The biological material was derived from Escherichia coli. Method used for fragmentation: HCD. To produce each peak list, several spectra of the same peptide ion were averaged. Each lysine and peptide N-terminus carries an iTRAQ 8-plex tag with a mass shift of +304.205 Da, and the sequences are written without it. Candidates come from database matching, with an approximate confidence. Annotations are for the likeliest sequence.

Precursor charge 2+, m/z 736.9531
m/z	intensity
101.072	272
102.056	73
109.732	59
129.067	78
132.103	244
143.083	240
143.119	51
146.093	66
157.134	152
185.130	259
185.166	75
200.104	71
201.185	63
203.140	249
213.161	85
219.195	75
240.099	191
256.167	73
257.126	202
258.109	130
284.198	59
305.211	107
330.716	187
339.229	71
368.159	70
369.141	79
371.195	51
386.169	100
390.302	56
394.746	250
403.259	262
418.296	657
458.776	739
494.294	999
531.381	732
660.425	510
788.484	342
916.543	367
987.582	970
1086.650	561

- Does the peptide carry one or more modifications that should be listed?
  The answer is no.

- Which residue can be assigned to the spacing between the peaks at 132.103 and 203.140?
  With a residue mass of 71.037, alanine (A) matches the gap of 71.037.

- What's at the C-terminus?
  L/I, that is, leucine or isoleucine.

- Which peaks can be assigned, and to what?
  101.072 Imm-Q
102.056 Imm-E
132.103 y1
143.083 internal-AA
185.130 y2-H2O
185.166 internal-VI-CO
200.104 internal-QA
203.140 y2
213.161 internal-VI
240.099 internal-EQ-H2O
256.167 y3-H2O
257.126 internal-QQ
258.109 internal-EQ
284.198 internal-AVI
305.211 tag ion
368.159 internal-EQQ-H2O
371.195 internal-IEQ
386.169 internal-EQQ
390.302 a1
418.296 b1
531.381 b2
660.425 b3
788.484 b4
916.543 b5
987.582 b6
1086.650 b7

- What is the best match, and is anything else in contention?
  LIEQQAVIAAL
Reliability: 99%
Competing matches: n/a

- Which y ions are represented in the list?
  y1 and y2.